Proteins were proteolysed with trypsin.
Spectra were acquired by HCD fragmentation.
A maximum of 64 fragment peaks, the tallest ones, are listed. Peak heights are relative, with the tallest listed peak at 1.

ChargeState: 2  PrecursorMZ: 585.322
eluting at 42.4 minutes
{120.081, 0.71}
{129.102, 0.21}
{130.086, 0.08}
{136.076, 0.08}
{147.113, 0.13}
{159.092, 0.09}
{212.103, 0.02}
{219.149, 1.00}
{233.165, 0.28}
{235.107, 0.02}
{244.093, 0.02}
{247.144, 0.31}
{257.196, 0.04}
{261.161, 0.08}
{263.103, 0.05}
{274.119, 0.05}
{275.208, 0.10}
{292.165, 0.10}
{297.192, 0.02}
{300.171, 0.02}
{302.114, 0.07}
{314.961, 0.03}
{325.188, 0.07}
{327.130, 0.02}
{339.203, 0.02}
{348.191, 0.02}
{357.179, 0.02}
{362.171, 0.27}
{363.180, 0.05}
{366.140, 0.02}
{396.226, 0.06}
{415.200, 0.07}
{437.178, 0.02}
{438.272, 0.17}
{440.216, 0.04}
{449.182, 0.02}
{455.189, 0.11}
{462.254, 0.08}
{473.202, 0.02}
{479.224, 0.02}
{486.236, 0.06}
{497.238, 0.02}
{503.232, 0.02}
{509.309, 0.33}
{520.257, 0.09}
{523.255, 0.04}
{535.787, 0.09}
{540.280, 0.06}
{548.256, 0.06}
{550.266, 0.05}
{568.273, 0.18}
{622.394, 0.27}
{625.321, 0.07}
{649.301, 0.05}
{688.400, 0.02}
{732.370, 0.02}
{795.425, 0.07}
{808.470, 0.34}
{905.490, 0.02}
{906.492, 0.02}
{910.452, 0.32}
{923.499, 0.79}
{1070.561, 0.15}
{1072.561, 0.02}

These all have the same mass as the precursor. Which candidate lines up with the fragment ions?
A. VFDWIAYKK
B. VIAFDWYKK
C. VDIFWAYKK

A fits best.

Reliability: very strong, 99%
Peak assignments: 219.149 a2; 923.499 y7; 120.081 Imm-F; 808.470 y6; 509.309 y4; 247.144 b2; 362.171 b3; 622.394 y5; 129.102 y1-H2O; 438.272 y3; 1070.561 y8; 147.113 y1; 275.208 y2; 292.165 int. YK; 535.787 y8++; 520.257 a4; 159.092 Imm-W; 130.086 y1-NH3; 462.254 y7++; 136.076 Imm-Y; 302.114 int. DW; 415.200 int. DWI; 486.236 int. DWIA; 396.226 y6-NH3++; 548.256 b4; 274.119 int. DW-CO; 263.103 int. FD; 257.196 y2-H2O; 235.107 int. AY; 300.171 int. WI; 449.182 int. FDW; 732.370 b6; 348.191 int. IAY; 905.490 y7-H2O